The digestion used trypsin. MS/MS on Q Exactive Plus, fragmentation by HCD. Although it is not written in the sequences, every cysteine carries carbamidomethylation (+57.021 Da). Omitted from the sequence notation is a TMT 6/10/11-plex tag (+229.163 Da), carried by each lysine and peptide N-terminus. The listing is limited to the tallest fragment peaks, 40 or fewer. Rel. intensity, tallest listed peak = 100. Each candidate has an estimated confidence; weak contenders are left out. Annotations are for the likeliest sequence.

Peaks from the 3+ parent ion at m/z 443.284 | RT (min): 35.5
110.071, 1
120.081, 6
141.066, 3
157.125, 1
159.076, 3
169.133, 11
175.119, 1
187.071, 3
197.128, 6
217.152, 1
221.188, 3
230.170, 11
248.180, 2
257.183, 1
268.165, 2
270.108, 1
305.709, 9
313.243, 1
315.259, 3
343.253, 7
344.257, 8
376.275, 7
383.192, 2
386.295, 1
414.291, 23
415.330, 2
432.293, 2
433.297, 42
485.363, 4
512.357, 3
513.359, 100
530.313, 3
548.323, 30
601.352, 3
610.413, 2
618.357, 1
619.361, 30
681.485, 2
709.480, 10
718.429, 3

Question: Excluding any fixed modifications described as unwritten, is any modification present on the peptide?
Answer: No, nothing to report.

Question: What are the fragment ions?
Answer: y1 = 376.275; y2 = 433.297; y2^2+ = 217.152; y3 = 548.323; y4 = 619.361; y5 = 718.429; b1 = 343.253; b2 = 414.291; b3 = 513.359; b4 = 610.413; b5 = 709.480; y3-18 = 530.313; y4-18 = 601.352; a1 = 315.259; a2 = 386.295; a3 = 485.363; a5 = 681.485; AD-28 internal = 159.076; VP-28 internal = 169.133; AD internal = 187.071; VP internal = 197.128; AVP internal = 268.165; PVAD internal = 383.192; whole tag = 230.170

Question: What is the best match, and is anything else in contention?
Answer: IAVPVADGK
Confidence: 0.99